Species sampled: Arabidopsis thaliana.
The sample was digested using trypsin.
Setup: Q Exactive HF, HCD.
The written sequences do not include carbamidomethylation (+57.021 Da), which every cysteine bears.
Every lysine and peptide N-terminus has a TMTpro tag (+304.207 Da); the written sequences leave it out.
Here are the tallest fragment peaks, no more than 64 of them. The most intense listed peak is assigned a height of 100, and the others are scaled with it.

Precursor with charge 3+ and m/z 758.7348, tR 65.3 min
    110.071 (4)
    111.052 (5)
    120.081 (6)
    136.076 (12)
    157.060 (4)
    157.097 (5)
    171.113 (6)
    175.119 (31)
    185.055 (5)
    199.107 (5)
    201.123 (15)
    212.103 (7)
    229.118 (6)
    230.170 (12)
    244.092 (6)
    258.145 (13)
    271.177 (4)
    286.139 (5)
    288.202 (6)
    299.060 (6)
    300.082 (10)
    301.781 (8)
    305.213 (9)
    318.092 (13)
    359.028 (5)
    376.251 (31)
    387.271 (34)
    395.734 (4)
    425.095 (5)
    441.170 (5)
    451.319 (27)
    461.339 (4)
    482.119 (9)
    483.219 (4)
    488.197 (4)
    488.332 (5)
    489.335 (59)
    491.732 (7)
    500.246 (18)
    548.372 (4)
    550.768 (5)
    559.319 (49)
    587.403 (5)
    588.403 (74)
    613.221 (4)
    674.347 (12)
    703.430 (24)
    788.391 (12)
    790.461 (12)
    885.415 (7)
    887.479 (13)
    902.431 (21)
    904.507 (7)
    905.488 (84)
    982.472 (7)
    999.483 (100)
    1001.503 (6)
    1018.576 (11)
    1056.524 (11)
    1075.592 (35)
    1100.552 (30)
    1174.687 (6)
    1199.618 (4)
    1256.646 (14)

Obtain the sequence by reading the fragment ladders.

Converting the precursor at m/z 758.7348 (3+) to neutral mass gives 2273.183 Da.

y ions, from the C-terminus, starting at water plus a proton (19.018):
y1 175.119: +156.101 = R
y2 288.202: +113.083 = L/I
y3 387.271: +99.069 = V
y5 559.319: +172.048 = a gap that may be D + G (this step gives no order)
y6 674.347: +115.028 = D
y7 788.391: +114.044 = N
y8 902.431: +114.040 = N
y9 999.483: +97.052 = P
Final y -> MH+: 1274.71 = a gap that this step does not resolve

b ladder, starting at 1.007 for a proton, read from the N-terminus:
b1 376.251: +375.244 = A with the terminal +304.21
b2 489.335: +113.084 = L/I
b3 588.403: +99.068 = V
b4 703.430: +115.027 = a mass that would fit D
b5 790.461: +87.031 = S
b6 905.488: +115.027 = D
b7 1018.576: +113.088 = L/I
b8 1075.592: +57.016 = G

Given the precursor mass, the b ion at 1075.592 and the y ion at 999.483 break bonds that are 200.12 apart: a gap that may be L/I + S, or T + V (this step gives no order)

These singly charged ions give only part of the sequence: ALV<115.027>SDLG<200.12>PNND<172.048>VLR. Each L may be isoleucine.

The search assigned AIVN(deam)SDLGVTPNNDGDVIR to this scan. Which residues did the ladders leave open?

N(deam) weighs 115.027, for the gap of 115.027.
VT weighs 200.116, for the gap of 200.12.
GD weighs 172.048, for the gap of 172.048.
The peptide's calculated mass is 2273.182 Da.

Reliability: 99%
Ion assignments:
y9: 999.48
b6: 905.49
b3: 588.40
b2: 489.34
y5: 559.32
b8: 1075.59
y3: 387.27
y1: 175.12
b1: 376.25
b4: 703.43
y8: 902.43
y9²⁺: 500.25
int. VT: 201.12
int. N(deam)SD: 318.09
b6-H2O: 887.48
int. GVT: 258.15
y7: 788.39
y6: 674.35
b5: 790.46
b7: 1018.58
int. N(deam)SD-H2O: 300.08
cleaved tag: 305.21
int. PN: 212.10
y9-NH3²⁺: 491.73
y2: 288.20
int. LG: 171.11
int. DL: 229.12
int. TP: 199.11
int. PNND: 441.17
y10²⁺: 550.77
int. GV: 157.10
int. DLG: 286.14
y2-NH3: 271.18
int. PNNDGD: 613.22
a2: 461.34